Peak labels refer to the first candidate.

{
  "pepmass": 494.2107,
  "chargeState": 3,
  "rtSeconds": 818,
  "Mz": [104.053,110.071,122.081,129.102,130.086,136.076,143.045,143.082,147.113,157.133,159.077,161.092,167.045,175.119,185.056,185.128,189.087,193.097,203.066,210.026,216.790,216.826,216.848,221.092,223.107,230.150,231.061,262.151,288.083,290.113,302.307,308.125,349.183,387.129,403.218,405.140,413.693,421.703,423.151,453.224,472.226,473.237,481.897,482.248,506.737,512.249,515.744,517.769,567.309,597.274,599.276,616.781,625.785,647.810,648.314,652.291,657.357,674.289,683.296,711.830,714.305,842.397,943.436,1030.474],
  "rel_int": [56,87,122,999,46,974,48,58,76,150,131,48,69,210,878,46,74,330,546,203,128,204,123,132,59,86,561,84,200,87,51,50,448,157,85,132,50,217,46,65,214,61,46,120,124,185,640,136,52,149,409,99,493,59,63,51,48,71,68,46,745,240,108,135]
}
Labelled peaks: 136.08 is Imm-Y; 714.31 is y6; 515.74 is y9^2; 231.06 is b2; 203.07 is a2; 625.79 is y11^2; 349.18 is y3; 599.28 is y5; 193.10 is int(GY-28); 842.40 is y7; 421.70 is y7^2; 472.23 is y8^2; 175.12 is y1; 288.08 is b3; 512.25 is y4; 597.27 is y10^2; 1030.47 is y9; 221.09 is int(GY); 506.74 is y9-18^2; 943.44 is y8; 616.78 is y11-18^2; 290.11 is int(GYS-18); 230.15 is int(TK); 262.15 is y2; 189.09 is int(ST); 674.29 is y12-18^2; 683.30 is y12^2; 308.13 is int(GYS); 161.09 is int(ST-28); 423.15 is int(DGYS)
Call: DDGYSTKDSYSSR [very strong]
PTMs: none
Elemental formula: C60H89N17O27
Mass error: -0.7 ppm
Cleavages seen: 12 of 12
Neutral mass: 1479.610 Da
Residues the ladder does not order: none

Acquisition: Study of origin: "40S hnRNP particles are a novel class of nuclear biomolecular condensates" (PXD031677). The sample was sourced from Homo sapiens. The peptides result from digestion with trypsin.